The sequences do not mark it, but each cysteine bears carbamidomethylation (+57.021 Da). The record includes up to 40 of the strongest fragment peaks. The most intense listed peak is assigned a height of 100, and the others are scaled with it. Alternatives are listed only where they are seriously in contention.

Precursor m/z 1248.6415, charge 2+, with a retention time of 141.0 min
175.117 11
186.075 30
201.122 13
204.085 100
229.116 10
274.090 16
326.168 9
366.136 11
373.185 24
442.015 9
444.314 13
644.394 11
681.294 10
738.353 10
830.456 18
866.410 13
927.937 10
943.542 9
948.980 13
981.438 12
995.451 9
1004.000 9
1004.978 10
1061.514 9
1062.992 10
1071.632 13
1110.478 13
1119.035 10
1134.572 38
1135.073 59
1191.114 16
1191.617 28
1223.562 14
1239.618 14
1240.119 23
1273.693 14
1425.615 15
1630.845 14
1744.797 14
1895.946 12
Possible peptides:
1) DLPFQHQDEISDKLGEAEALLK (confidence 90%)
Modifications: none; Elemental formula: C110H174N28O38; Share of listed intensity explained: 62%; Bond coverage: 15 of 21; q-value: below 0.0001; Protein: Envoplakin a (evpla, A0A671YGU6); Protein positions: 59-80; Organism: Sparus aurata; Observed mass: 2495.268 Da; Order not fixed by the main ion series: F4-Q5, S11-D12, G15-E16, A17-E18, A19-L20, L21-K22
Assignments: y4 444.314; y6 644.394; y8 830.456; y9 943.542; y10 1071.632; y12 1273.693; y15 1630.845; y17 1895.946; y20++ 1134.572; y21++ 1191.114; b2 229.116; b3 326.168; b6 738.353; b7 866.410; b8 981.438; b9 1110.478; b10 1223.562; b12 1425.615; b20++ 1119.035; y18-NH3++ 1004.000; a2 201.122; p-H2O++ 1239.618; p-NH3++ 1240.119; int. PFQ 373.185; y20++ isotope 1135.073; y21++ isotope 1191.617

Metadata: This sample is of Sparus aurata origin. Experimental condition: material: skin mucus; treatment: hypoxia. The digest was prepared with trypsin. The data come from Q Exactive.